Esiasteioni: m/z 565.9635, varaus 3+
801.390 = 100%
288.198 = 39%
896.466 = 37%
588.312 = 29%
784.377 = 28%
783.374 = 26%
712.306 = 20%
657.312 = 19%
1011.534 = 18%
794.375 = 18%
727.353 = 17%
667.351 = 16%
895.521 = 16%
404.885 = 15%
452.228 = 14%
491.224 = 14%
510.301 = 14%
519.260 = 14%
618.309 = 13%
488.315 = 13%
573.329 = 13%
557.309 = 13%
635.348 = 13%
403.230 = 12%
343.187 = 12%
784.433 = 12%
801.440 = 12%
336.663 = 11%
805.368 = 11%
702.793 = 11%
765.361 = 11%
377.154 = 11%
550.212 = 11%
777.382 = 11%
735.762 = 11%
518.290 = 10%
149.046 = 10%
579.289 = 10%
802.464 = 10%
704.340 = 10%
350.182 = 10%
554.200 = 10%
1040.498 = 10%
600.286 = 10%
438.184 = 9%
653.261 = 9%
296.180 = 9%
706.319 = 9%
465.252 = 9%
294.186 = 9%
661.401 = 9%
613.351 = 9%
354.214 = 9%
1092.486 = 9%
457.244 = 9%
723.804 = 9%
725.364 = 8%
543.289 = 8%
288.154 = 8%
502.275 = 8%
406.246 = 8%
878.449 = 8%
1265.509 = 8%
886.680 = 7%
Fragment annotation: 288.198 y2 +LR; 403.230 y3 +N[+0.9840]; 704.340 y5 +WD; 801.390 y6 +P; 1011.534 y8 +PI; 667.351 y11++ +PQP; 588.312 b5; 343.187 b6++ +P; 895.521 b8 +PI; 783.374 y6-H2O; 784.377 y6-NH3; 896.466 y7-H2O; 354.214 KPQ internal
ID: FSKPQPPIPWDN[+0.9840]LR
Confidence in the match: near certain, 99%
Modified residues: deamidation on N12; Theoretical neutral mass: 1694.8780 Da; Precursor mass error: -5.5 ppm; Intensity explained: 38%; Cleavages seen: 7 of 13; Protein match: Carboxylesterase 5A (Ces5a, Q6AW46); Location: 72-85

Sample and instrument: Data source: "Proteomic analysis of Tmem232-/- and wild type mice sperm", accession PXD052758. Source species: Mus musculus. Sample conditions: material: sperm from caudal epididymis; time: 8 weeks old; multiplexed genotypes: Tmem232 knockout and wild type. The proteins had been digested by trypsin. Instrument: timsTOF Pro. These are deconvoluted peaks, so an ion of higher charge, the precursor included, can appear at its 1+ m/z.